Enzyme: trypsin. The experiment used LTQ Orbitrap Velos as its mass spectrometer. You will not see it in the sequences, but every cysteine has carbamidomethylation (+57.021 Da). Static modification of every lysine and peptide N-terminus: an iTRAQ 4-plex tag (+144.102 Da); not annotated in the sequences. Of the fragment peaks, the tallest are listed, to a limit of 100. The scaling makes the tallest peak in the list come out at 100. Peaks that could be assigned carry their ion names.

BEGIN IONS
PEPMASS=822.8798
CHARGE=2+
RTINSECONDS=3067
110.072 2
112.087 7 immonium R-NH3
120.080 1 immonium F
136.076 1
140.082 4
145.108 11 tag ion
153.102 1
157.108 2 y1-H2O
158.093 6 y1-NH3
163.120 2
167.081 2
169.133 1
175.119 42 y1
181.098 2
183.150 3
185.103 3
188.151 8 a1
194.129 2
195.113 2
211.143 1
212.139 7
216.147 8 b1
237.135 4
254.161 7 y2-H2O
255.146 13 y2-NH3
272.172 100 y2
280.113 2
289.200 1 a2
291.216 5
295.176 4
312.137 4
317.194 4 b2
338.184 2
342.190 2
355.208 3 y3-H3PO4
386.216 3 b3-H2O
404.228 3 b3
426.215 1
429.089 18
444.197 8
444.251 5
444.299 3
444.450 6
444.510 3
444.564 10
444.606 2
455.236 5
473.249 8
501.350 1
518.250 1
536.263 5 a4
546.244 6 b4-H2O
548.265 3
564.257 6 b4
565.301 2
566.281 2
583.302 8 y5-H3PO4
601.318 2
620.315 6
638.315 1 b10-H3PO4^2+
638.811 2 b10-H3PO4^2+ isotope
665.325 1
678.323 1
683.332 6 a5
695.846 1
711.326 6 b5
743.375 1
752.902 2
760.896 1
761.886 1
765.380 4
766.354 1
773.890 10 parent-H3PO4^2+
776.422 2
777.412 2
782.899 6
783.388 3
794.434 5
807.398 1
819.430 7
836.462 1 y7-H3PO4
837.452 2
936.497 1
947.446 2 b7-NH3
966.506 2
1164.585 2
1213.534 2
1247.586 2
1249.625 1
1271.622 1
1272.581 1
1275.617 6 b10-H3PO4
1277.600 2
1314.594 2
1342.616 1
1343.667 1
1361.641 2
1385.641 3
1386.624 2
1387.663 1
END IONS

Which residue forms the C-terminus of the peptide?
That is arginine (R).

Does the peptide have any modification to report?
Yes, as follows: phosphorylation on T10.

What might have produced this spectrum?
1. ATSCFPRPMT(+79.97)PR [high]